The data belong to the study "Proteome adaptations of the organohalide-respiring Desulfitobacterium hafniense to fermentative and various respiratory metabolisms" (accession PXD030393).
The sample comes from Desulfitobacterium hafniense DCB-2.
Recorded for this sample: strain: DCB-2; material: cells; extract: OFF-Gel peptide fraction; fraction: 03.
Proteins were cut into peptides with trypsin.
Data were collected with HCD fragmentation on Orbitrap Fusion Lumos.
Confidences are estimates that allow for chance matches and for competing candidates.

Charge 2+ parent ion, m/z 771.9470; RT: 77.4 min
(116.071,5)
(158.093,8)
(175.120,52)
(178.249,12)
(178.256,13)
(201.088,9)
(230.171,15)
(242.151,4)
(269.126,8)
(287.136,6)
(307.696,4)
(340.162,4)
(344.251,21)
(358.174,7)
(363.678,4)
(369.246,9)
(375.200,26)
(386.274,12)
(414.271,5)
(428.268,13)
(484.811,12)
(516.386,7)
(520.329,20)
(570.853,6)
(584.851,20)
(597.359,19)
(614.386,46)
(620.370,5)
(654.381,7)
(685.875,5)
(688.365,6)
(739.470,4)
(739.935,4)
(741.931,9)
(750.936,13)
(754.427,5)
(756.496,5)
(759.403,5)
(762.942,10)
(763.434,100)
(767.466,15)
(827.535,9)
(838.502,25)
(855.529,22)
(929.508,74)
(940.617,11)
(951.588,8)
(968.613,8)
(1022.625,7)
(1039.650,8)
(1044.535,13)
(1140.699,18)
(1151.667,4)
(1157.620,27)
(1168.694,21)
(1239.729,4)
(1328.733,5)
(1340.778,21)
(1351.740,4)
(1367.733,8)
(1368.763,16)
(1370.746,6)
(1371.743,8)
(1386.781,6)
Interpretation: (+229.16)-RLDGLAIAEAER (very strong, 99%)
Molecular formula: C63[13C]4H116N19[15N]O21
Error: +4.3 ppm
Explained intensity: 80%
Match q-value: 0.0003
Protein's organism: Desulfitobacterium hafniense
Measured neutral mass: 1541.879 Da
Residues whose order the peaks leave open: G4-L5
Annotation:
ion	m/z
y_1-NH3	158.093
y_1	175.120
internal AE	201.088
cleaved tag	230.171
internal GLA	242.151
y_2-NH3	287.136
y_3-NH3	358.174
y_3	375.200
b_1	386.274
b_6++	428.268
b_7++	484.811
b_8++	520.329
b_9++	584.851
b_3-NH3	597.359
b_3	614.386
b_10++	620.370
b_4-NH3	654.381
y_6	688.365
y_7	759.403
p-H2O++	762.942
p-NH3++	763.434
b_5-NH3	767.466
a_6	827.535
b_6-NH3	838.502
b_6	855.529
y_9	929.508
a_7	940.617
b_7-NH3	951.588
b_7	968.613
b_8-NH3	1022.625
b_8	1039.650
y_10	1044.535
a_9	1140.699
b_9-NH3	1151.667
y_11	1157.620
b_9	1168.694
b_10	1239.729
a_11	1340.778
b_11-NH3	1351.740
b_11	1368.763